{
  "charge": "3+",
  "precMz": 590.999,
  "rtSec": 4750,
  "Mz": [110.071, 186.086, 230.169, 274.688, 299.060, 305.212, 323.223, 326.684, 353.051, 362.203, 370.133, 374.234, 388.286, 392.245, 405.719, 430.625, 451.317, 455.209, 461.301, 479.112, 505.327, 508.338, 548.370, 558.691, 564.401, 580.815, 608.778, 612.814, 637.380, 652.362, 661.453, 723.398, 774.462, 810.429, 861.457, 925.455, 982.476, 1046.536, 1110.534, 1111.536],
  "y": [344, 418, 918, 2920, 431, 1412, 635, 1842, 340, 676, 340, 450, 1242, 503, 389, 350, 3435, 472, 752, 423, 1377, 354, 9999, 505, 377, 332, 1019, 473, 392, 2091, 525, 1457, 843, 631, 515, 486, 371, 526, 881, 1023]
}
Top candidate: [TMTpro]-SLM[Oxidation]ASDGQLPK[TMTpro] (very high)
Modified residues: a TMTpro tag on the N-terminus, oxidation on M3 and a TMTpro tag on K11
Formula: C64[13C]14H133N15[15N]4O24S
Theoretical neutral mass: 1769.9843 Da
Intensity explained: 67%
Cleavages seen: 10 of 10
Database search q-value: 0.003
Observed mass: 1769.975 Da
Peak annotations: y_1 = 451.317, y_2 = 548.370, y_2++ = 274.688, y_3 = 661.453, b_1 = 392.245, b_2 = 505.327, b_3 = 652.362, b_4 = 723.398, b_5 = 810.429, b_6 = 925.455, b_7 = 982.476, b_8 = 1110.534, b_6-CH4SO = 861.457, b_8-CH4SO = 1046.536, internal-GQ = 186.086, intact tag = 305.212, b_8 M+1 = 1111.536

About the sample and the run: The proteins were cleaved with trypsin. For these spectra the fragmentation method was HCD.